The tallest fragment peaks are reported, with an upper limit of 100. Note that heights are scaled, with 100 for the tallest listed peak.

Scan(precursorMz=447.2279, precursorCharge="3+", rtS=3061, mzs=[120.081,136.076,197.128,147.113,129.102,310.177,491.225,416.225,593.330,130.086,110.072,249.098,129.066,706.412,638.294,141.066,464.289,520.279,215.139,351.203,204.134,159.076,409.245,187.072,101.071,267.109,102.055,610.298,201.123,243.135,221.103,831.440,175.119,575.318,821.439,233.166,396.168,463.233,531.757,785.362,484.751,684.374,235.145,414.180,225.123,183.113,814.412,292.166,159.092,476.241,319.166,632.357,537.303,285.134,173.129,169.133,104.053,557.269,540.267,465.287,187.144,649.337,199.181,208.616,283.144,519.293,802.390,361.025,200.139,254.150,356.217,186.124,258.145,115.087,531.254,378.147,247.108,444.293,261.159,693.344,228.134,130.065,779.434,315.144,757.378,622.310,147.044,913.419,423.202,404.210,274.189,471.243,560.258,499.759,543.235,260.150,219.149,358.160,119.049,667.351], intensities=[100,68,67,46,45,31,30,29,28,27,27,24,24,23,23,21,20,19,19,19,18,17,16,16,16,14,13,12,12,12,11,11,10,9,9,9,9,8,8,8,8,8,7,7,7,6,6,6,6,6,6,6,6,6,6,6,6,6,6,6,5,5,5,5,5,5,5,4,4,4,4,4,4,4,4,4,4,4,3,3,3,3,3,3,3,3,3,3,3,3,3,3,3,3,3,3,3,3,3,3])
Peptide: EIEHFFQVYK
Match probability: 0.99
PTMs: none
Chemical formula: C65H90N14O17
Mass error: +0.8 ppm
Bonds covered: 8 of 9
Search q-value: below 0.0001
Precursor neutral mass: 1338.662 Da
Annotation: imm. Q 101.071, a1 102.055, imm. H 110.072, imm. F 120.081, y1-H2O 129.102, y1-NH3 130.086, imm. Y 136.076, y1 147.113, int. QV-CO 200.139, a2 215.139, b2-H2O 225.123, int. QV 228.134, b2 243.135, int. EH-H2O 249.098, int. EH 267.109, int. HF 285.134, y2-H2O 292.166, y2 310.177, int. EHF-H2O 396.168, y3 409.245, int. EHF 414.180, y6²⁺ 416.225, int. FFQ 423.202, y7-NH3²⁺ 476.241, y7²⁺ 484.751, b4-H2O 491.225, y4-H2O 519.293, y4-NH3 520.279, y4 537.303, y8-H2O²⁺ 540.267, b5-H2O 638.294, y5-NH3 667.351, y5 684.374, b6-H2O 785.362, y6-NH3 814.412, y6 831.440, b7-H2O 913.419
Probably co-isolated: ADIELFGK (2+, m/z 446.74): b2 187.072, y2 204.134, y3 351.203, y4 464.289, y5 593.330, y6 706.412, y7 821.439

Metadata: The sample under study is from Maribacter sp. MAR_2009_72. The sample: strain: MAR_2009_72 (DSM 29384); material: cells; medium: HaHa_100V with 0.3 g/L casamino acids; treatment: galactose; dose: 2 g/L; time: harvest at OD600 0.25. Enzymatic digestion was performed using trypsin. Which instrument and fragmentation? Q Exactive HF and HCD.